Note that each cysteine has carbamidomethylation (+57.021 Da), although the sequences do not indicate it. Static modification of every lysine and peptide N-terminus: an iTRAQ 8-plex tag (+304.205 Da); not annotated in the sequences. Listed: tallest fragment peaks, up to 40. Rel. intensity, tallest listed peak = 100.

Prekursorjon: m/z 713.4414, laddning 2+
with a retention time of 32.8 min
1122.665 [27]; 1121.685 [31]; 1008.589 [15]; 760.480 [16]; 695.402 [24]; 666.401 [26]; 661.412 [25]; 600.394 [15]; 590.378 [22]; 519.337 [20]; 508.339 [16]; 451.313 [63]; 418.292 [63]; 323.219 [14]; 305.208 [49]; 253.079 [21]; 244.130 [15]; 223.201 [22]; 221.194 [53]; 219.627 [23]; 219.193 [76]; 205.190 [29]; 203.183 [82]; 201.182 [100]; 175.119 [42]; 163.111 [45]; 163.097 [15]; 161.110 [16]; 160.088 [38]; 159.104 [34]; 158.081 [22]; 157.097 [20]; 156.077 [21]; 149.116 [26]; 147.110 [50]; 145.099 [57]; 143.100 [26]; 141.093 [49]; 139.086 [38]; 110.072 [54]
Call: LTAAVSAGK
Assignment confidence: 99%
Other possibilities: nothing close
PTMs: only the fixed ones
Calculated monoisotopic mass: 1424.8812 Da
Bond coverage: 7 of 8
Cleavage: one end was not made by the enzyme
Stretches of unproven order: S6-A7
Peak annotations:
305.208: intact tag
418.292: b1
451.313: y1
508.339: y2
519.337: b2
590.378: b3
661.412: b4
666.401: y4
760.480: b5
1008.589: y8

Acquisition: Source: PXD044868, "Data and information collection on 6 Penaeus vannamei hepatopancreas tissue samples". The sample originates from Penaeus vannamei. Recorded for this sample: material: hepatopancreas; treatment: white spot syndrome virus infection; time: 12 h post infection. Cleaved with trypsin. Data acquired on Q Exactive HF.